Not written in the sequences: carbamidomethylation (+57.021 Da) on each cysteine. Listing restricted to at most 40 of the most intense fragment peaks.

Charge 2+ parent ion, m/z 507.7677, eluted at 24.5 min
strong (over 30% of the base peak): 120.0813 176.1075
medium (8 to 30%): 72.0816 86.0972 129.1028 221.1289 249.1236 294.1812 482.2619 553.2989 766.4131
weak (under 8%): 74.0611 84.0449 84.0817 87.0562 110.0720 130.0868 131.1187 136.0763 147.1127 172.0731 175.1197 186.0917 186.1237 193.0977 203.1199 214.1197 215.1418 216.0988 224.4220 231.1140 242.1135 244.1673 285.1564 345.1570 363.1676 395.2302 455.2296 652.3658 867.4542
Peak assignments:
147.1127  y1 +K
294.1812  y2 +F
395.2302  y3 +T
482.2619  y4 +S
553.2989  y5 +A
652.3658  y6 +V
766.4131  y7 +N
867.4542  y8 +T
249.1236  b2 +FT
363.1676  b3 +N
129.1028  y1-H2O
130.0868  y1-NH3
231.1140  b2-H2O
345.1570  b3-H2O
221.1289  a2
186.1237  NV-CO internal
214.1197  NV internal
216.0988  TN internal
285.1564  NVA internal
72.0816  immonium V
74.0611  immonium T
84.0817  immonium K-NH3
87.0562  immonium N
120.0813  immonium F
Best candidate: FTNVASTFK (near certain)
Molecular formula: C47H71N11O14 | Theoretical neutral mass: 1013.5182 Da | Error: +2.6 ppm | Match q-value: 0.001 | From protein: ATP citrate synthase (acl2, A0A8S8ZNP2) | Organism: Sordaria macrospora | Measured neutral mass: 1013.521 Da | Order taken from the database: none

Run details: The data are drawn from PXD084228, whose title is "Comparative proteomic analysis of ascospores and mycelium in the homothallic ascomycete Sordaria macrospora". The biological source of the sample is Sordaria macrospora. Digestion of the proteins employed trypsin. Which instrument and fragmentation? Q Exactive HF and HCD.